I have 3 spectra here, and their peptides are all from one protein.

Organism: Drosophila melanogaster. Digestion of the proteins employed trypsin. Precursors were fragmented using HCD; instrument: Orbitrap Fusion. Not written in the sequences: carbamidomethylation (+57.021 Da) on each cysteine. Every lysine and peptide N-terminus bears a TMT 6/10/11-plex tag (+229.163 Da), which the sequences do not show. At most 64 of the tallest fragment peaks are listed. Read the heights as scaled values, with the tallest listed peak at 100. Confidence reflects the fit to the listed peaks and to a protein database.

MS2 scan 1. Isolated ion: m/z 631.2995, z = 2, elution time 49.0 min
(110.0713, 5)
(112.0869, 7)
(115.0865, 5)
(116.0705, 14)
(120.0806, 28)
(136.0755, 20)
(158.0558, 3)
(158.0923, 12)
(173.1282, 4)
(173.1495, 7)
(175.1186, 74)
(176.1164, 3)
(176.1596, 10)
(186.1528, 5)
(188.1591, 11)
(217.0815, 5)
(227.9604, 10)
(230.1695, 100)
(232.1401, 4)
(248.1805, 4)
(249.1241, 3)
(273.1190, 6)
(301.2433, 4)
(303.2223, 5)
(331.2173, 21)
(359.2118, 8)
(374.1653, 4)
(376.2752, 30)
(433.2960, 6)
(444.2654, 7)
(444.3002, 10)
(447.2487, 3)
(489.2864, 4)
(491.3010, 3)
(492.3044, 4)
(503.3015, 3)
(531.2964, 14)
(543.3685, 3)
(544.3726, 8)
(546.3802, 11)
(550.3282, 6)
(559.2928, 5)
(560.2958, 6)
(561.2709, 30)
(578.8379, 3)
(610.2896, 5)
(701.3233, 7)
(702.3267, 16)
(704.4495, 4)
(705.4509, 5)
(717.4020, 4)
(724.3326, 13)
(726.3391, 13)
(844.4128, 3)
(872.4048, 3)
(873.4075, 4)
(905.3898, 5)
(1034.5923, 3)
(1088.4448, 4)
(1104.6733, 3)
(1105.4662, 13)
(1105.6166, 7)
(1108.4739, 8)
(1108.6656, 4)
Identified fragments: R-NH3 immonium = 112.0869, F immonium = 120.0806, Y immonium = 136.0755, y1-NH3 = 158.0923, y1 = 175.1186, whole tag = 230.1695, y2-NH3 = 273.1190, a1 = 331.2173, b1 = 359.2118, y3-NH3 = 374.1653, b3 = 561.2709, y5 = 701.3233, b4 = 724.3326
Proposed sequence: ESDYFTDR
How sure: good

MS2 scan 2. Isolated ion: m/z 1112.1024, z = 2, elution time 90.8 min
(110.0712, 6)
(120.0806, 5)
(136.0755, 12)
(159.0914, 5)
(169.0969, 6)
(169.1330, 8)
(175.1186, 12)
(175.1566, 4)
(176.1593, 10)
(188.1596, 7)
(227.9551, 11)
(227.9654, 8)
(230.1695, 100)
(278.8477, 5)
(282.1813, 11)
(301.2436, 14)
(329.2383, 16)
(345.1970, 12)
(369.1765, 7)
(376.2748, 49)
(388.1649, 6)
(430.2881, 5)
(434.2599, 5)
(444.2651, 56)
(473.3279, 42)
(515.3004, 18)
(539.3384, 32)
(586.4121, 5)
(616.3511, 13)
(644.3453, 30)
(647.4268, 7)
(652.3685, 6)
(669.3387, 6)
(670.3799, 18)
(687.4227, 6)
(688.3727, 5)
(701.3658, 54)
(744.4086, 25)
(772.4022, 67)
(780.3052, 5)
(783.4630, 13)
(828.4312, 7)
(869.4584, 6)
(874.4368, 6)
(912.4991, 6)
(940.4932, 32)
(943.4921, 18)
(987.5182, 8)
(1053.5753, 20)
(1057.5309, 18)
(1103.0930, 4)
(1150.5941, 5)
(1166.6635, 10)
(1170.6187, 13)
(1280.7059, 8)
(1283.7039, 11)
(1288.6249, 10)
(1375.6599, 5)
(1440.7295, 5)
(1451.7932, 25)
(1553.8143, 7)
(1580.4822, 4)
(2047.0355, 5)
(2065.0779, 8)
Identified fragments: Y immonium = 136.0755, internal AP = 169.0969, whole tag = 230.1695, internal PAL = 282.1813, a1 = 301.2436, b1 = 329.2383, y1 = 376.2748, internal LNC = 388.1649, b2 = 444.2651, b3 = 515.3004, y2 = 539.3384, a4 = 616.3511, b4 = 644.3453, y3-H2O = 652.3685, internal PALLNC = 669.3387, y3 = 670.3799, b5 = 701.3658, a6 = 744.4086, b6 = 772.4022, y4 = 783.4630, b7 = 869.4584, a8 = 912.4991, b8 = 940.4932, y5 = 943.4921, b9 = 1053.5753, y6 = 1057.5309, precursor-H2O++ = 1103.0930, b10 = 1166.6635, y7 = 1170.6187, b11 = 1280.7059, y8 = 1283.7039, b12 = 1440.7295, y10 = 1451.7932, b13 = 1553.8143
Proposed sequence: VDAEGAPALLNCLMYK
How sure: firm

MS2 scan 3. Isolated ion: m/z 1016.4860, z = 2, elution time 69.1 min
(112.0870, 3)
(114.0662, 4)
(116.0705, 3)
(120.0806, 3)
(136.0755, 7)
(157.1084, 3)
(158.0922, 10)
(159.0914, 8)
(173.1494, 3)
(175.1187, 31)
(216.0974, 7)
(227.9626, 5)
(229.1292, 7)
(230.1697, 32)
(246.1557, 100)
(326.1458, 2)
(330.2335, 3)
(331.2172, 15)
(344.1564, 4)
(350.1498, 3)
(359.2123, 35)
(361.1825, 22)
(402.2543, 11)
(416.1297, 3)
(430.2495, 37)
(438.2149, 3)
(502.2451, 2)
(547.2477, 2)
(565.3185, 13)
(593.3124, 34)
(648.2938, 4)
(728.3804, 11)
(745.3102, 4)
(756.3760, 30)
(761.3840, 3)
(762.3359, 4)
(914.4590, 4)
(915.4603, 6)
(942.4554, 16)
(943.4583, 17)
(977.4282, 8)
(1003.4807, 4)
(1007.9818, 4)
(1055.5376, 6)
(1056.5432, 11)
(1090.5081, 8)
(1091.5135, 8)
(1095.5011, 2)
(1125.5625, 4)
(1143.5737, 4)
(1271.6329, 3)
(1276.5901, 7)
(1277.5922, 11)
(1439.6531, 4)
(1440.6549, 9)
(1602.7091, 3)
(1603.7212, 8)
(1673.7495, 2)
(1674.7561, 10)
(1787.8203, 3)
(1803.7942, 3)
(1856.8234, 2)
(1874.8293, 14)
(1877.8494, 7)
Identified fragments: R-NH3 immonium = 112.0870, Y immonium = 136.0755, y1-H2O = 157.1084, y1-NH3 = 158.0922, W immonium = 159.0914, y1 = 175.1187, internal SQ = 216.0974, y2-NH3 = 229.1292, whole tag = 230.1697, y2 = 246.1557, a1 = 331.2172, y3-NH3 = 344.1564, internal YW = 350.1498, b1 = 359.2123, y3 = 361.1825, a2 = 402.2543, b2 = 430.2495, y5 = 547.2477, a3 = 565.3185, b3 = 593.3124, y6 = 648.2938, a4 = 728.3804, y7-NH3 = 745.3102, b4 = 756.3760, y7 = 762.3359, a5 = 914.4590, b5 = 942.4554, b5 isotope = 943.4583, y9 = 977.4282, b6 = 1055.5376, y10 = 1090.5081, y10 isotope = 1091.5135, y11 = 1276.5901, y11 isotope = 1277.5922, y12 = 1439.6531, y13 = 1602.7091, y14 = 1673.7495
Proposed sequence: EAYYWLSQNTADDAR
How sure: firm

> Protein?
dolichyl-diphosphooligosaccharide--protein glycotransferase (Stt3B, Q7KN63).

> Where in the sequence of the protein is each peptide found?
EAYYWLSQNTADDAR (561-575), ESDYFTDR (667-674), VDAEGAPALLNCLMYK (679-694).

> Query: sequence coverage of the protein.
39 of 797 residues covered (5%).